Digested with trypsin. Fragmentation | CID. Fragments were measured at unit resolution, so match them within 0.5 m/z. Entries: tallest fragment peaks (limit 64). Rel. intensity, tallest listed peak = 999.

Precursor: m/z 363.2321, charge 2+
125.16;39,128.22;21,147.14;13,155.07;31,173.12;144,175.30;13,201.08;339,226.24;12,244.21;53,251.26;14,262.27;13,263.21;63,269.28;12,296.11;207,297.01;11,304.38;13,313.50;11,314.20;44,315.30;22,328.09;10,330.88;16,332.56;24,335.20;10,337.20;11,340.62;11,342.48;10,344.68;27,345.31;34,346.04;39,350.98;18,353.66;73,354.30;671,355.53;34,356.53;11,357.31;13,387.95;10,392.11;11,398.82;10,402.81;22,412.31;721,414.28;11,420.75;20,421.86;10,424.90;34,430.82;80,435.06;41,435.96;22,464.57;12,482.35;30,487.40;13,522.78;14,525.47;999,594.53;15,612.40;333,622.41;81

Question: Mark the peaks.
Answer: 244.21 -> y2 +PK | 412.31 -> y4 +PA | 525.47 -> y5 +L | 263.21 -> y5^2+ | 612.40 -> y6 +S | 201.08 -> b2 +LS | 314.20 -> b3 +L | 482.35 -> b5 +PA | 296.11 -> b3-18 | 173.12 -> a2 | 354.30 -> precursor-18^2+

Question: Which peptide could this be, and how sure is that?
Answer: LSLPAPK
Certainty: near certain

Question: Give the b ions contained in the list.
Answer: b2, b3 and b5.

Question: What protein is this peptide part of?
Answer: Sushi, von Willebrand factor type A, EGF and pentraxin domain-containing protein 1 (A0A8W8JQB4), residues 2607 to 2613 (other genes whose proteins hold it: 3).

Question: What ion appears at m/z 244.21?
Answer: The ion y2 accounts for m/z 244.21: the last 2 residues (PK), charge 1+.

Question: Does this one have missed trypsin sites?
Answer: There are none.